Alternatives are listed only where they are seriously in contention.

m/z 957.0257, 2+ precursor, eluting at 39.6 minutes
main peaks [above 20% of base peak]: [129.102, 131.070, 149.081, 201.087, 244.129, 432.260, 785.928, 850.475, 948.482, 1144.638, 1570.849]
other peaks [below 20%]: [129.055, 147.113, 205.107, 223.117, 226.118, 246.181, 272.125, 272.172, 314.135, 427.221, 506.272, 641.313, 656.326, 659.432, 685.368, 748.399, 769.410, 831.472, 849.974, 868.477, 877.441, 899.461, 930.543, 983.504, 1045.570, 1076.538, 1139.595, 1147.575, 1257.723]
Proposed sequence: VDKPSEIVDVGDKVWVK
Confidence in the match: firm, 99%
Close rivals: none close
Mods: none
Formula: C87H141N21O27
Calculated monoisotopic mass: 1912.0306 Da
Precursor error: +3.3 ppm
Matched intensity: 65%
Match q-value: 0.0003
Protein: Zinc finger CCHC domain-containing protein 17 (ZCCHC17, Q9NP64)
Neutral mass: 1912.037 Da
Residues whose order the peaks leave open: V1-D2, P4-E6, D12-V14
Peaks accounted for:
mz,ion
147.113,y1
246.181,y2
432.260,y3
831.472,y7
930.543,y8
1045.570,y9
1144.638,y10
1257.723,y11
1570.849,y14
785.928,y14²⁺
849.974,y15²⁺
656.326,b6
769.410,b7
868.477,b8
983.504,b9
1139.595,b11
129.102,y1-H2O
685.368,y12-NH3²⁺
850.475,b8-H2O
244.129,int(DK)
272.125,int(DVG)
314.135,int(PSE)
427.221,int(PSEI)
641.313,int(PSEIVD)

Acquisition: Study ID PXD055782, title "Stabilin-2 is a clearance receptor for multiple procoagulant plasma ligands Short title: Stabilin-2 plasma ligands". Source organism: Homo sapiens. The study looks for plasma proteins cleared by the receptor stabilin-2, whose damaging variants are linked to venous thrombosis. Cells stably expressing stabilin-2 fused to TurboID were incubated with human plasma and biotin. Biotinylated proteins from endocytic vesicles were purified on streptavidin and identified by mass spectrometry to find stabilin-2 specific ligands. Sample details: material: cultured cells incubated with human plasma; treatment: human plasma and biotin (TurboID proximity labeling); extract: streptavidin pull-down of biotinylated proteins. Digest: trypsin. The fragmentation method was HCD, and the measurements were made on Q Exactive.